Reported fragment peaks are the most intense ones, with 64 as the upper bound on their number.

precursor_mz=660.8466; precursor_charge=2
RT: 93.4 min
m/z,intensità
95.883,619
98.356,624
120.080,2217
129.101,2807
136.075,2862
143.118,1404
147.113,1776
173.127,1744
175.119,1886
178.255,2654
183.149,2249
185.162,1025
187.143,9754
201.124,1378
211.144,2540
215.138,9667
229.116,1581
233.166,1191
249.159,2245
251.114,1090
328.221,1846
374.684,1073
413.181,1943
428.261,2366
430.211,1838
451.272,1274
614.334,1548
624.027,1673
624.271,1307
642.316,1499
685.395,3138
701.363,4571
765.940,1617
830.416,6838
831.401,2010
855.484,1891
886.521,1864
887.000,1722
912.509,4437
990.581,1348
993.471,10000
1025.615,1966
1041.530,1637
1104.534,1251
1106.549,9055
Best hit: TLLYESYLYR - 0.99
PTMs: none | Formula: C63H93N13O18 | Monoisotopic mass: 1319.6762 Da | Error: +1.9 ppm | Share of listed intensity explained: 49% | Backbone bonds with an ion: 7 of 9 | Measured neutral mass: 1319.679 Da | Residues the ladder does not order: T1-L2, L8-Y9
Peak annotations:
m/z 136.075: imm. Y
m/z 175.119: y1
m/z 187.143: a2
m/z 215.138: b2
m/z 328.221: b3
m/z 451.272: y3
m/z 614.334: y4
m/z 701.363: y5
m/z 830.416: y6
m/z 993.471: y7
m/z 1106.549: y8

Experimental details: The sample: organism: Saccharomyces cerevisiae. The sample was digested using trypsin. The experiment used HCD for fragmentation.